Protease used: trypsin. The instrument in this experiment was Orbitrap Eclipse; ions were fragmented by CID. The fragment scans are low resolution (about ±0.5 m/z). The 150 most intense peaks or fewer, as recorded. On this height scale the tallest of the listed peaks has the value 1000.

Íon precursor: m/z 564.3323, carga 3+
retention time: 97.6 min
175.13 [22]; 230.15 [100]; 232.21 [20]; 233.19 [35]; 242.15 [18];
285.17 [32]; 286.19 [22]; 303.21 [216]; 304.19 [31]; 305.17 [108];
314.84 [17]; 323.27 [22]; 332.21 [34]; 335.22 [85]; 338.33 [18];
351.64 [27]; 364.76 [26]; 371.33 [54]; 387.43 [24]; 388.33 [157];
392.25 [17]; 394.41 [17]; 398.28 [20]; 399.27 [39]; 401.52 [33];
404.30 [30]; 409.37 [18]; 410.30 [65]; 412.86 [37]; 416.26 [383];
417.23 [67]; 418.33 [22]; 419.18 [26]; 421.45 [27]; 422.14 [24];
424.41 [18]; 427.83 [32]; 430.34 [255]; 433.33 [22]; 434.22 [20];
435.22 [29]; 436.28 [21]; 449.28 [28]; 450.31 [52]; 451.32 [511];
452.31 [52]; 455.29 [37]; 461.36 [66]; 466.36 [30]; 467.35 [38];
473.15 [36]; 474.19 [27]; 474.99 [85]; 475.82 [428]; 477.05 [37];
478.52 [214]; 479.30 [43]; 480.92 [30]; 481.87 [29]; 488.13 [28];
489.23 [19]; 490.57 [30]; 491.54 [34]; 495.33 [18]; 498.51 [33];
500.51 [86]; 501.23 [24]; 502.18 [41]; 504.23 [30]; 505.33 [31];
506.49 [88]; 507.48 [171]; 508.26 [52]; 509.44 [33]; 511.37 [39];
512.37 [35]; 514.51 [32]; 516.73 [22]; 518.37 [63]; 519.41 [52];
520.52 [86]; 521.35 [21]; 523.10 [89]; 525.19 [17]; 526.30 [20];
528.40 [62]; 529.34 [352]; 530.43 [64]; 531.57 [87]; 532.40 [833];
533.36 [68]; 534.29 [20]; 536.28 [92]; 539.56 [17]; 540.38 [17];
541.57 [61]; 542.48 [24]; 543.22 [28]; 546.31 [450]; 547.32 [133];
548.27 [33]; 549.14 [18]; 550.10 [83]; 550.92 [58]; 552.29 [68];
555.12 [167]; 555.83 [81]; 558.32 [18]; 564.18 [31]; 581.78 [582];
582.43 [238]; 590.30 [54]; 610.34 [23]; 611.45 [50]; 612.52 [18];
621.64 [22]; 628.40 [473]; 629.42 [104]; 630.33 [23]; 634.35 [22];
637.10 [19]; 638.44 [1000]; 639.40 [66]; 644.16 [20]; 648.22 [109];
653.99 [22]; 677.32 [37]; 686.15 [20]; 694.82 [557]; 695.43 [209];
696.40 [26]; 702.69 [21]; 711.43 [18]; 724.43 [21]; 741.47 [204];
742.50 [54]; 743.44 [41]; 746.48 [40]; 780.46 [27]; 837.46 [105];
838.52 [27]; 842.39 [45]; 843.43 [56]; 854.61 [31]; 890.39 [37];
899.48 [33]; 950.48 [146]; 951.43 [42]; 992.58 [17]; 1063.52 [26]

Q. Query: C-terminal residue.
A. Arginine [R].

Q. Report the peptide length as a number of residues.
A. 12 residues.

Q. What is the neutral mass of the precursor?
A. 1689.975 Da = 3 × (m/z − 1.00728).

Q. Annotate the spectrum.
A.
* 638.44 = b9++
* 532.40 = b7++
* 581.78 = b8++
* 694.82 = b10++
* 628.40 = y5+
* 475.82 = b6++
* 416.26 = y3+
* 529.34 = y4+
* 303.21 = y2+
* 741.47 = y6+
* 950.48 = b6+
* 837.46 = b5+
* 629.42 = y5+ isotope
* 417.23 = y3+ isotope
* 530.43 = y4+ isotope
* 590.30 = b3+
* 742.50 = y6+ isotope
* 951.43 = b6+ isotope
* 677.32 = b4+
* 854.61 = y7+
* 449.28 = a2+
* 838.52 = b5+ isotope
* 1063.52 = b7+
* 175.13 = y1+

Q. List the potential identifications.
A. [TMTpro]-DGLSC[Carbamidomethyl]LIVLLQR (99%)

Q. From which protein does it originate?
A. HEAT repeat-containing protein 1 (HEATR1, Q9H583), residues 299 to 310.